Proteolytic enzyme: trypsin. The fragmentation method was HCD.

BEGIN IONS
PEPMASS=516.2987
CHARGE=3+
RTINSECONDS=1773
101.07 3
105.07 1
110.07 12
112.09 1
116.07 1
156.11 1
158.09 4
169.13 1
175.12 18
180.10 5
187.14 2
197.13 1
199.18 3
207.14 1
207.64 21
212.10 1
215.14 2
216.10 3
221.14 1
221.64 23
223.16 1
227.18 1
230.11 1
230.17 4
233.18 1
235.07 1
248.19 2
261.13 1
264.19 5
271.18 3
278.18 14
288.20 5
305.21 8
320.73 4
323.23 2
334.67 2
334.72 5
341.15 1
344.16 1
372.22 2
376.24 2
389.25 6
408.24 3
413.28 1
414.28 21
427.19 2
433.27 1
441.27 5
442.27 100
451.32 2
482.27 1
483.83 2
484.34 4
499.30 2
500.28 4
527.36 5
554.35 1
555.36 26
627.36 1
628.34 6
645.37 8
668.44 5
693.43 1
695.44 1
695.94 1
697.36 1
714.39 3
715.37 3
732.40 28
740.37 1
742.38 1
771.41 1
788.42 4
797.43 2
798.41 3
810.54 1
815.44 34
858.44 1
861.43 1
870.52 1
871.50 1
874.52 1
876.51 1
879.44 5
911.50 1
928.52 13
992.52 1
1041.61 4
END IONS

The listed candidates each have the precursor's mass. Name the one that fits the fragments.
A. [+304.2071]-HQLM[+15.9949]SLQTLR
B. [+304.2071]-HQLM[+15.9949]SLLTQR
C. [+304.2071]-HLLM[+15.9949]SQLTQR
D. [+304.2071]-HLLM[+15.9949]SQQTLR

Candidate D. Matched b and y ion counts: 5 for A, 3 for B, 12 for C and 14 for D.

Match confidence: fairly confident
Annotation:
y1 +R: 175.12
y2 +L: 288.20
y3 +T: 389.25
y5 +QQ: 645.37
y6 +S: 732.40
y7 +M[+15.9949]: 879.44
y8 +L: 992.52
b1 +[+304.2071]-H: 442.27
b1^2: 221.64
b2 +L: 555.36
b2^2: 278.18
b3 +L: 668.44
b3^2: 334.72
b4^2 +M[+15.9949]: 408.24
y1-NH3: 158.09
y2-NH3: 271.18
y3-NH3: 372.22
y4-H2O: 499.30
y4-NH3: 500.28
y5-H2O: 627.36
y5-NH3: 628.34
y6-H2O: 714.39
y6-NH3: 715.37
y7-CH4SO: 815.44
y7-H2O: 861.43
y8-CH4SO: 928.52
y9-CH4SO: 1041.61
a1: 414.28
a2: 527.36
TL-CO internal: 187.14
TL-H2O internal: 197.13
LL-CO internal: 199.18
QT-H2O internal: 212.10
TL internal: 215.14
SQ internal: 216.10
LL internal: 227.18
QT internal: 230.11
M[+15.9949]S internal: 235.07
LM[+15.9949] internal: 261.13
SQQ internal: 344.16
imm. Q: 101.07
imm. H: 110.07
imm. R-NH3: 112.09
whole tag: 305.21